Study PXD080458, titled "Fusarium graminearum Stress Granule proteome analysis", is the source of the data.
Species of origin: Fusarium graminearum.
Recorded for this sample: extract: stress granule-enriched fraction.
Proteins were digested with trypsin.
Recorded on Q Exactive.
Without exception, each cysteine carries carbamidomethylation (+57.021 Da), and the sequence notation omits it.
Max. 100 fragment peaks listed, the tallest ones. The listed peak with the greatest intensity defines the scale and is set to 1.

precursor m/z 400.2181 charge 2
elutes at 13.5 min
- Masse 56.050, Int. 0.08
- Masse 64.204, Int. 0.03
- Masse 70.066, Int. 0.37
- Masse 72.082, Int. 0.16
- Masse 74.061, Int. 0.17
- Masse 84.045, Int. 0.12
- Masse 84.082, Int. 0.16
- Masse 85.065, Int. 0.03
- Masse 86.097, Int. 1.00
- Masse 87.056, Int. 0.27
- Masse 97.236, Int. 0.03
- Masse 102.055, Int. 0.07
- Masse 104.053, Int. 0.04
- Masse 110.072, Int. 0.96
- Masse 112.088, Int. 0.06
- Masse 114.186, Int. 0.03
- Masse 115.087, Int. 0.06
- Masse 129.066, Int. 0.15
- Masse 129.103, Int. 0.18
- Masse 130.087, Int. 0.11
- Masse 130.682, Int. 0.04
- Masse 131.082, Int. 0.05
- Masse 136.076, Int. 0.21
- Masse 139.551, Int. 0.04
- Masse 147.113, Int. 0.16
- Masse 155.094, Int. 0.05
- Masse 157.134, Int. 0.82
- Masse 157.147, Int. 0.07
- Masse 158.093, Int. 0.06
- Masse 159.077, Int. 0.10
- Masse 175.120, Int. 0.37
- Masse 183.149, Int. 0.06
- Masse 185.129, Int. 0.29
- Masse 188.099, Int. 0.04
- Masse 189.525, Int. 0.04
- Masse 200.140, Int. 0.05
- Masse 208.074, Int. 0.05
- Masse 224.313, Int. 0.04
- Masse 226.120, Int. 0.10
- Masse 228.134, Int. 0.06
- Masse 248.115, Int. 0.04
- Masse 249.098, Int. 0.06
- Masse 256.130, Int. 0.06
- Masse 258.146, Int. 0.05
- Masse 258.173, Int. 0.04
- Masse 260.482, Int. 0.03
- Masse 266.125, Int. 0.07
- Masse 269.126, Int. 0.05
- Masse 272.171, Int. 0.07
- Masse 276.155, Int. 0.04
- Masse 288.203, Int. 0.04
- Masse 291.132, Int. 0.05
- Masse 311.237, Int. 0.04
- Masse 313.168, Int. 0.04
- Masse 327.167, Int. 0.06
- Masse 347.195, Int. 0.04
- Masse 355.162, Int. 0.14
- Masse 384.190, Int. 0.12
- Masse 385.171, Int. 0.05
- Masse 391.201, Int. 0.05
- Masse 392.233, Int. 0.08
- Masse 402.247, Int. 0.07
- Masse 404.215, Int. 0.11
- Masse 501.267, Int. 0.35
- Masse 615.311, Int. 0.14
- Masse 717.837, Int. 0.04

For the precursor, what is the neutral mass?
798.422 Da. Working: subtract the proton mass 1.00728 from the m/z, then multiply by 2.

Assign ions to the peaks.
mz,ion
147.113,y(1)
276.155,y(2)
347.195,y(3)
404.215,y(4)
501.267,y(5)
615.311,y(6)
185.129,b(2)
129.103,y(1)-18
130.087,y(1)-17
258.146,y(2)-18
157.134,a(2)
226.120,int(PGA)
269.126,int(NPG)
355.162,int(PGAE)
70.066,imm(P)
84.045,imm(E-18)
84.082,imm(K-17)
86.097,imm(L/I)
87.056,imm(N)
102.055,imm(E)

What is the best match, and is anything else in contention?
ALNPGAEK - secure, 99%